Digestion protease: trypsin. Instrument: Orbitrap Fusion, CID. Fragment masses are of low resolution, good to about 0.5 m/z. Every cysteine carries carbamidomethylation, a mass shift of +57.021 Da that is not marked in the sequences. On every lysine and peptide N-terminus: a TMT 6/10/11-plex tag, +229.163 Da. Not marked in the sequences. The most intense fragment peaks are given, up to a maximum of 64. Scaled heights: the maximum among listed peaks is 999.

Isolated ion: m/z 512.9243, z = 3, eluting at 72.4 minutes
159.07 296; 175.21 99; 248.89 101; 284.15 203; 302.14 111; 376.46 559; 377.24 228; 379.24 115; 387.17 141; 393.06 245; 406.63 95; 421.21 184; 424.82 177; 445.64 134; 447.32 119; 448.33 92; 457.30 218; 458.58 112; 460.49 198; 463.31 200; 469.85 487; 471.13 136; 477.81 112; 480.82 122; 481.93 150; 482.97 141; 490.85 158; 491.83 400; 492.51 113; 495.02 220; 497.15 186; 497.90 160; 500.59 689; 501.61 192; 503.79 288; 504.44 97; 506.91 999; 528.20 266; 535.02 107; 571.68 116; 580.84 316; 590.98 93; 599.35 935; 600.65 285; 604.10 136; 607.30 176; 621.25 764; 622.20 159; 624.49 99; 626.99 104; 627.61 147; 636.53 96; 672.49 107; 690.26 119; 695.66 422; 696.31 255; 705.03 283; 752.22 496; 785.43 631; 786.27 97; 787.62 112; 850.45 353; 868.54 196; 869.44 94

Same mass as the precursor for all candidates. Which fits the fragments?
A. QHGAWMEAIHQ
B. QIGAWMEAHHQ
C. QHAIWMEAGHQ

B
Count of matched b and y ions: 7 for A, 13 for B and 5 for C.

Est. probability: 99%
Fragment assignments:
ion	m/z
immonium W	159.07
y2	284.15
y6^2	376.46
y3	421.21
y7^2	469.85
p-18^3	506.91
b4	599.35
y5	621.25
y5 13C	622.20
b10^2	695.66
y6	752.22
b5	785.43
b5 13C	786.27